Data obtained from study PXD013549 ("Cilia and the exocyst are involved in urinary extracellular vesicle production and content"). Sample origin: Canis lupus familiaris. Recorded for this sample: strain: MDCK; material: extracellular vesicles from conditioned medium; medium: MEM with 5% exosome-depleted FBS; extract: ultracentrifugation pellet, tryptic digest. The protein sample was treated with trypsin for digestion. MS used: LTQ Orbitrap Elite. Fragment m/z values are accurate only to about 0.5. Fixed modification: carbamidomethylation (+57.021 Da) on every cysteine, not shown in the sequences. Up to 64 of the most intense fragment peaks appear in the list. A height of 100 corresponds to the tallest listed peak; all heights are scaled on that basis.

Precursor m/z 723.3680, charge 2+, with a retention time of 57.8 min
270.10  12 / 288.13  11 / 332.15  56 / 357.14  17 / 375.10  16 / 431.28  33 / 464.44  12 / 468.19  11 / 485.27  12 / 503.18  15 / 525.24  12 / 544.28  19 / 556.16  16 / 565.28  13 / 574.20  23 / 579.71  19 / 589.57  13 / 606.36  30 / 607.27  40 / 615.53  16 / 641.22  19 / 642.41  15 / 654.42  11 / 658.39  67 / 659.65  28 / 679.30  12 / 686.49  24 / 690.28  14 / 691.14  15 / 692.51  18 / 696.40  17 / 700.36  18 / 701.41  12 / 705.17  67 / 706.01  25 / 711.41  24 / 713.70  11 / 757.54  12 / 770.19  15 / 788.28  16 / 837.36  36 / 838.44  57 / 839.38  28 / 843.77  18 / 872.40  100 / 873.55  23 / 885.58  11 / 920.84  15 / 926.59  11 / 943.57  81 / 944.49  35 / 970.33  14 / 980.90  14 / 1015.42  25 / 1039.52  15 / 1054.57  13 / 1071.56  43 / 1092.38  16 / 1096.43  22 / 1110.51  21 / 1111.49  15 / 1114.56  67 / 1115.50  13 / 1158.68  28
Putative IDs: {"DTASQADVNLVNAK": "very high, 99%"}
Mods: none; Formula: C59H100N18O24; Theoretical neutral mass: 1444.7158 Da; Error: +3.9 ppm; Cleavages seen: 10 of 13; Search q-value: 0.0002
Fragment matches: 270.10 = b3-H2O | 288.13 = b3 | 332.15 = y3 | 357.14 = b4-H2O | 375.10 = b4 | 431.28 = y4 | 485.27 = b5-H2O | 503.18 = b5 | 544.28 = y5 | 556.16 = b6-H2O | 574.20 = b6 | 615.53 = y12^2+ | 658.39 = y6 | 757.54 = y7 | 788.28 = b8 | 872.40 = y8 | 873.55 = y8 iso1 | 943.57 = y9 | 944.49 = y9 iso1 | 1015.42 = b10 | 1054.57 = y10-NH3 | 1071.56 = y10 | 1096.43 = b11-H2O | 1114.56 = b11 | 1115.50 = b11 iso1 | 1158.68 = y11